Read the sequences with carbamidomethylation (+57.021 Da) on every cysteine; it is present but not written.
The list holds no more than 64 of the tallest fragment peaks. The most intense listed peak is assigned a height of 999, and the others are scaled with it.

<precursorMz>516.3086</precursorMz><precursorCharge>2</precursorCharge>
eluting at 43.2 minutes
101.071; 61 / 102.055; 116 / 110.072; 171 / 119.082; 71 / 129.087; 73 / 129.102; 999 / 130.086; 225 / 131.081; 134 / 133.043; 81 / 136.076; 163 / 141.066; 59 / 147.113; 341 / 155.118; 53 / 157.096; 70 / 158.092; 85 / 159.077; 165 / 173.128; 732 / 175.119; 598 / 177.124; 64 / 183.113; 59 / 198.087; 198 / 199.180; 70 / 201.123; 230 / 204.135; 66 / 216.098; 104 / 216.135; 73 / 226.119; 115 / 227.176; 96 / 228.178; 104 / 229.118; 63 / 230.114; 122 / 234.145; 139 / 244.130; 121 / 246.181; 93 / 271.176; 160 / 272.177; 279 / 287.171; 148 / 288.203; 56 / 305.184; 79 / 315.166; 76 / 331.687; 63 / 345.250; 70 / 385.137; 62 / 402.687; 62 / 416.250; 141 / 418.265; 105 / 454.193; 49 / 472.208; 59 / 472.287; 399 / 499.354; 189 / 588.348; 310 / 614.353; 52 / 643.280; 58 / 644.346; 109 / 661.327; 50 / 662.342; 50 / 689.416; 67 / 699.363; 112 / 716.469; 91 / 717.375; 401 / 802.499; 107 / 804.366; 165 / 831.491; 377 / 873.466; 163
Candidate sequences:
- SIDKAVLASK 99%
PTMs: none; Error: +0.4 ppm; Source protein: Disks large-associated protein 2 (Dlgap2, Q8BJ42); Location: 700-709; Precursor neutral mass: 1030.603 Da
Ion assignments: 147.113 y1, 234.145 y2, 305.184 y3, 418.265 y4, 716.469 y7, 831.491 y8, 416.250 y8²⁺, 201.123 b2, 614.353 b6, 129.102 y1-H2O, 130.086 y1-NH3, 216.135 y2-H2O, 287.171 y3-H2O, 183.113 b2-H2O, 173.128 a2
Likely also present: ASGVEGADVVK, charge 2, m/z 516.27; its peaks: 159.077 b2, 216.098 b3, 246.181 y2, 315.166 b4, 345.250 y3, 717.375 y7, 873.466 y9

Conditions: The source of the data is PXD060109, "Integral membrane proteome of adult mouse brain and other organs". The sample was sourced from Mus musculus. Label-free quantitative proteomics of integral membrane fractions from brain and other organs of adult wild-type mice, used to compare the abundance of calcium transport systems (PMCA, NCX, SERCA) across tissues. There is one run per tissue. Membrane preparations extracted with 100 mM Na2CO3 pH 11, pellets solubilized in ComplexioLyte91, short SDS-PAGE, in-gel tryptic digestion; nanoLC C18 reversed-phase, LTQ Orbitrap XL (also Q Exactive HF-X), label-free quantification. Conditions of this sample: genotype: wild type; material: forebrain; extract: integral membrane fraction (carbonate-extracted); time: adult. Proteins were subjected to digestion with trypsin.